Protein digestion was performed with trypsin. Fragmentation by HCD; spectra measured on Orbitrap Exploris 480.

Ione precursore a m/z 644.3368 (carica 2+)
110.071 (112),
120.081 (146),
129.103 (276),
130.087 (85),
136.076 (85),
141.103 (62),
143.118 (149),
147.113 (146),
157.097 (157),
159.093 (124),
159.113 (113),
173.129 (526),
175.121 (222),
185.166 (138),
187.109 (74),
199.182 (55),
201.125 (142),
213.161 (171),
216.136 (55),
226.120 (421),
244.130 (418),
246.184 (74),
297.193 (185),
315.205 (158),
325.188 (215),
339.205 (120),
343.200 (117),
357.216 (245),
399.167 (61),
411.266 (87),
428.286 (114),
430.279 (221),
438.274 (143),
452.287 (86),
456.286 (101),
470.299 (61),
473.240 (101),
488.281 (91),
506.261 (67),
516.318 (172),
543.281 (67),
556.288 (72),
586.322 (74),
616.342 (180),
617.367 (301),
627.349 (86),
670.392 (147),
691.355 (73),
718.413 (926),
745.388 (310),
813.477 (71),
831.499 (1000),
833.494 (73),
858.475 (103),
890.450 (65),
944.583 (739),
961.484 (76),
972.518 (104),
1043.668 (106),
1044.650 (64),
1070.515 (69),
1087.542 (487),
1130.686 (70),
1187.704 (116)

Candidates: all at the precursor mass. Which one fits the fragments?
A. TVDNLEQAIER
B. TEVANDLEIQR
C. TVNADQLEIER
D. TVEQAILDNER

Best fit: A
The b and y ion matches total 8 for A, 1 for B, 3 for C and 3 for D.

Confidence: secure, 99%
What each peak is: {"y1+ +R": 175.121, "y5+": 616.342, "y6+ +E": 745.388, "y7+ +L": 858.475, "y8+ +N": 972.518, "y9+ +D": 1087.542, "b2+ +TV": 201.125, "b5+ +DNL": 543.281, "y9-NH3+": 1070.515, "a2+": 173.129}